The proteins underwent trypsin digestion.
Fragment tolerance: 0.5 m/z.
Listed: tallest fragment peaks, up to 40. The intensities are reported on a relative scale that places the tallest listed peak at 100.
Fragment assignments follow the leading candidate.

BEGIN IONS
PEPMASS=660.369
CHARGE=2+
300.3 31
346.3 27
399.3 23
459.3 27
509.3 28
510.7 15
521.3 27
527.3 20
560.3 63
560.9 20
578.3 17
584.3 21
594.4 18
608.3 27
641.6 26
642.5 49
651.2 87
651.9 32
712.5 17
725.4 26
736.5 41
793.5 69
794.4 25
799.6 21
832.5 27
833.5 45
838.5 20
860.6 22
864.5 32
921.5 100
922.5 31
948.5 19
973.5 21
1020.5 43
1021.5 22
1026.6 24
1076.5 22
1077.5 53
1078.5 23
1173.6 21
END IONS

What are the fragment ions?
m/z 521.3: y4
m/z 608.3: y5 +S
m/z 736.5: y7 +GA
m/z 793.5: y8 +G
m/z 864.5: y9 +A
m/z 921.5: y10 +G
m/z 1020.5: y11 +V
m/z 560.3: y12^2 +V
m/z 300.3: b3 +TVV
m/z 399.3: b4 +V
m/z 527.3: b6 +GA
m/z 584.3: b7 +G
m/z 712.5: b9 +GA
m/z 799.6: b10 +S
m/z 1026.6: b12 +NI
m/z 1173.6: b13 +F
m/z 509.3: b6-18
m/z 651.2: p-18^2
m/z 794.4: y8 13C
m/z 922.5: y10 13C
m/z 1021.5: y11 13C

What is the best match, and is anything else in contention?
TVVVGAGGASNIFK [high]

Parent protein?
AprA (aprA, A8JZM3, Bathymodiolus thermophilus), residues 201 to 214.

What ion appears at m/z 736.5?
m/z 736.5 is assigned as y7, that is, the last 7 residues (GASNIFK), charge 1+.

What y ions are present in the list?
y4, y5, y7, y8, y9, y10, y11 and y12.